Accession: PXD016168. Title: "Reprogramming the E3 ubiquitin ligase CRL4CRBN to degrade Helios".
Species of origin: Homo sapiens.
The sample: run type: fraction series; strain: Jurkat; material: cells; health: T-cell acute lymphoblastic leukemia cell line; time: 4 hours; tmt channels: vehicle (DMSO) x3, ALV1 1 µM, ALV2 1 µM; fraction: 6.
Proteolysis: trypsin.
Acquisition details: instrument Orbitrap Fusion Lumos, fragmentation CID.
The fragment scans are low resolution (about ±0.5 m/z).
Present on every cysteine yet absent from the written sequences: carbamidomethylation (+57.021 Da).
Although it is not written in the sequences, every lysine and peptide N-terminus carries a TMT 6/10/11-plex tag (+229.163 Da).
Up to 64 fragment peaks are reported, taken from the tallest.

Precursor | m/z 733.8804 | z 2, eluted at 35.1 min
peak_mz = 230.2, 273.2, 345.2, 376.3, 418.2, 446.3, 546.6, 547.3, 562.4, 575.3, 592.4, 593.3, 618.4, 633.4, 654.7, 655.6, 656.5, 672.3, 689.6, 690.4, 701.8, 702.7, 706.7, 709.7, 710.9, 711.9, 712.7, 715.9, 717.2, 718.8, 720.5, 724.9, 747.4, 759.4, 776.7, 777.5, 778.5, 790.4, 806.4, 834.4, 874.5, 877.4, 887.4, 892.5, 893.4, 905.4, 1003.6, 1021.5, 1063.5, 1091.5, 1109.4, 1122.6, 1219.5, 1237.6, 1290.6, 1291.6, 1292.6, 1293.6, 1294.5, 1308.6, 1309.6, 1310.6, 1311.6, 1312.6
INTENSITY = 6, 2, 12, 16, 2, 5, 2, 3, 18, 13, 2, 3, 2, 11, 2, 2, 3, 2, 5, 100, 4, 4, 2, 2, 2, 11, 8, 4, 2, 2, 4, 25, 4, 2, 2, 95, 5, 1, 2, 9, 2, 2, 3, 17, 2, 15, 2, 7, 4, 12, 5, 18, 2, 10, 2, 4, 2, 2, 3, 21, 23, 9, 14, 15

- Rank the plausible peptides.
  DTEDGSAWK
Match probability: 99%

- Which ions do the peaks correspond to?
  b1 at 345.2, y1 at 376.3, a2 at 418.2, b2 at 446.3, a3 at 547.3, y2 at 562.4, b3 at 575.3, y3 at 633.4, b4-H2O at 672.3, b4 at 690.4, y4 at 720.5, p-H2O 2+ at 724.9, b5 at 747.4, y5-H2O at 759.4, y5 at 777.5, y5 13C at 778.5, a6 at 806.4, b6 at 834.4, y6-H2O at 874.5, a7 at 877.4, b7-H2O at 887.4, y6 at 892.5, y6 13C at 893.4, b7 at 905.4, y7-H2O at 1003.6, y7 at 1021.5, a8 at 1063.5, b8 at 1091.5, y8 at 1122.6

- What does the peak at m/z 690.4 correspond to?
  What appears at m/z 690.4 is b4, namely the first 4 residues (DTED), charge 1+.

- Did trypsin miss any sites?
  None were missed.

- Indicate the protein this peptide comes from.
  Na(+)/H(+) exchange regulatory cofactor NHE-RF2 (NHERF2, Q15599), residues 283 to 291.